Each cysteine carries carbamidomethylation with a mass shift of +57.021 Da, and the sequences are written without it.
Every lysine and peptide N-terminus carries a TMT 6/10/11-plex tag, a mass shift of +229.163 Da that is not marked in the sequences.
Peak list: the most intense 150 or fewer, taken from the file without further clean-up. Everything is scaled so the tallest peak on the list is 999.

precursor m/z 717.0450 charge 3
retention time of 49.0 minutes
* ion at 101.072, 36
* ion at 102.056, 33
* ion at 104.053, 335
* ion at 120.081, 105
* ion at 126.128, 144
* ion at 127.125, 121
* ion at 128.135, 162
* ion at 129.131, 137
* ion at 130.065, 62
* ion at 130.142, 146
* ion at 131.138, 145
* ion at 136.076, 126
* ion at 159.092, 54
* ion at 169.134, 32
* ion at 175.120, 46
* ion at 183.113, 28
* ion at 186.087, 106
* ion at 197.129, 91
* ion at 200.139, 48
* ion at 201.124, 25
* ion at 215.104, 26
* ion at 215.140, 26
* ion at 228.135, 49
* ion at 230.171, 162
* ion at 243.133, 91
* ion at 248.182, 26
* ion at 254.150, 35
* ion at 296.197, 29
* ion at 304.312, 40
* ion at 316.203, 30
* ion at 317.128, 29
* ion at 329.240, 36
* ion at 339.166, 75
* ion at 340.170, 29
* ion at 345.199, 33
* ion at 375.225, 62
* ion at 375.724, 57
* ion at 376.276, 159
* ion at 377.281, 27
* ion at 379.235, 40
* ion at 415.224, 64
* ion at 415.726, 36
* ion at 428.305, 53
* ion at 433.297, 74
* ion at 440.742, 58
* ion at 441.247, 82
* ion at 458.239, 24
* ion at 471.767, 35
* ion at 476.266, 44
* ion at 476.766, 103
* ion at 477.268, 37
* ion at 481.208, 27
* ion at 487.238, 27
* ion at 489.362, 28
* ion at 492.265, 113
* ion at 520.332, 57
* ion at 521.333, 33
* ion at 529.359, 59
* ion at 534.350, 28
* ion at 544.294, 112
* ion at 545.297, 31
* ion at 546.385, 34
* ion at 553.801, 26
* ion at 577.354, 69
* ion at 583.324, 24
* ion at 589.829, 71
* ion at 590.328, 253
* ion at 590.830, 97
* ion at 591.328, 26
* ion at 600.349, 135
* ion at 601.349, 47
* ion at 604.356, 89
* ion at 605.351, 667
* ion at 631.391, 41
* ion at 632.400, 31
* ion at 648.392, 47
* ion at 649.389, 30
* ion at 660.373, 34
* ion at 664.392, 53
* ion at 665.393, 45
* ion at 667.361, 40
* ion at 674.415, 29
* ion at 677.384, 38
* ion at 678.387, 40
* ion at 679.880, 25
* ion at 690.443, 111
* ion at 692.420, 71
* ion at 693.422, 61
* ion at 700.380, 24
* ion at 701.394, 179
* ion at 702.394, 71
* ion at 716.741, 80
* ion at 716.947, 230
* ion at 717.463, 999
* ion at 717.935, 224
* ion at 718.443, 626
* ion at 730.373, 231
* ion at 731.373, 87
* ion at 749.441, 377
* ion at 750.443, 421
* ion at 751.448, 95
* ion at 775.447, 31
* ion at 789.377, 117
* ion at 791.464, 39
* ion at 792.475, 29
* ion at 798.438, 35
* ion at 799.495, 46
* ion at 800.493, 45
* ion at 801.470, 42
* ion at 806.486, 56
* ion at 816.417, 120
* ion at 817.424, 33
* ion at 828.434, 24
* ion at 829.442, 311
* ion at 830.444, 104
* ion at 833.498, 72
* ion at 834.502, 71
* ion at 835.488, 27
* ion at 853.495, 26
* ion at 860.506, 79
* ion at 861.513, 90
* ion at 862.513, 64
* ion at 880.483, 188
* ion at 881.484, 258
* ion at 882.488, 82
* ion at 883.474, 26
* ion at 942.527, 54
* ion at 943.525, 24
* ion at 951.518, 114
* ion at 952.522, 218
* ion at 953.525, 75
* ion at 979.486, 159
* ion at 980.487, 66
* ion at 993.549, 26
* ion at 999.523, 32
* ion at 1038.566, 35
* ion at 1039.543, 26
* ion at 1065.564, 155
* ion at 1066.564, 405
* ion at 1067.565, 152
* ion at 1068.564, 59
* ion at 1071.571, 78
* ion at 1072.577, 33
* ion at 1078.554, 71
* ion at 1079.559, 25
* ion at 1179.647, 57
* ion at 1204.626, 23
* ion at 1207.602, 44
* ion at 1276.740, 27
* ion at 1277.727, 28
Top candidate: AAGDWVLEVYDTPSQLR
Reliability: 0.99
Mods: only the fixed ones
Monoisotopic mass: 2148.1054 Da
Precursor error: +3.6 ppm
Explained intensity: 24%
Bond coverage: 10 of 16
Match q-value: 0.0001
Protein match: Proprotein convertase subtilisin/kexin type 5 (Pcsk5, P41413)
Precursor neutral mass: 2148.113 Da
Fragment ions:
ion	m/z
Imm-Q	101.072
Imm-E	102.056
tag reporter	126.128
tag reporter	127.125
tag reporter	128.135
tag reporter	129.131
tag reporter	130.142
tag reporter	131.138
Imm-Y	136.076
Imm-W	159.092
y1	175.120
whole tag	230.171
b4	544.294
b4 iso1	545.297
y5-NH3	583.324
y5	600.349
y5 iso1	601.349
y6	701.394
y6 iso1	702.394
b5	730.373
b5 iso1	731.373
y7	816.417
y7 iso1	817.424
b6	829.442
b6 iso1	830.444
b7	942.527
b7 iso1	943.525
y8	979.486
y8 iso1	980.487
b8	1071.571
b8 iso1	1072.577
y9	1078.554
y9 iso1	1079.559
y10	1207.602

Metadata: Biological source: Rattus norvegicus. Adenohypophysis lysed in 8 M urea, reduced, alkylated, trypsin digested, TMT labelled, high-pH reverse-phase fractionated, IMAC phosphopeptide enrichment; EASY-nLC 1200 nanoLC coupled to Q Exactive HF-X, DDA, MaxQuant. The sample: material: adenohypophysis; multiplexed conditions: negative control and GnRH (gonadorelin) treated. Digestion enzyme: trypsin. The peptide ions were fragmented by HCD.